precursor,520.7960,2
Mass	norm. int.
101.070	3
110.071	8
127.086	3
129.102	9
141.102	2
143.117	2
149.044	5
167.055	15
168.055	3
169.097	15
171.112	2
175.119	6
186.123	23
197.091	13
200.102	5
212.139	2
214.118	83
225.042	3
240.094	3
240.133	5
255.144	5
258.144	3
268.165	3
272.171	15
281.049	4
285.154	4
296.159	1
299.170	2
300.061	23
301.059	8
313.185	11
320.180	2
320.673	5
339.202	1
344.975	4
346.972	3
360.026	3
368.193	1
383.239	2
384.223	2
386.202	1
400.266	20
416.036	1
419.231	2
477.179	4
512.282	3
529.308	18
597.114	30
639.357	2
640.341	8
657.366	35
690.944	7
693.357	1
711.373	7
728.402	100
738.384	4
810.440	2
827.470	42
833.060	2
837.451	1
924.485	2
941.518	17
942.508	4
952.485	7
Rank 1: VNVAQEKPR (confidence 99%)
Molecular formula: C44H77N15O14
Monoisotopic mass: 1039.5774 Da
Explained intensity: 71%
Backbone bonds with an ion: 8 of 8
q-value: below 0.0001
Observed mass: 1039.577 Da
Fragment annotation:
175.119 → y1
272.171 → y2
400.266 → y3
529.308 → y4
657.366 → y5
728.402 → y6
827.470 → y7
941.518 → y8
214.118 → b2
313.185 → b3
384.223 → b4
512.282 → b5
255.144 → y2-NH3
383.239 → y3-NH3
639.357 → y5-H2O
640.341 → y5-NH3
320.180 → y5-H2O 2+
320.673 → y5-NH3 2+
711.373 → y6-NH3
810.440 → y7-NH3
924.485 → y8-NH3
197.091 → b2-NH3
296.159 → b3-NH3
186.123 → a2
143.117 → int(VA-CO)
171.112 → int(VA)
200.102 → int(AQ)
240.133 → int(EK-H2O)
258.144 → int(EK)
285.154 → int(NVA)
299.170 → int(VAQ)
368.193 → int(QEK-H2O)
386.202 → int(QEK)
101.070 → imm. Q

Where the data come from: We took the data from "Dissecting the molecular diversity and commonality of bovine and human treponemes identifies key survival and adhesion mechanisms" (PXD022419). Experimental condition: material: cell pellet. The protease used was trypsin. Analysis was carried out on Q Exactive.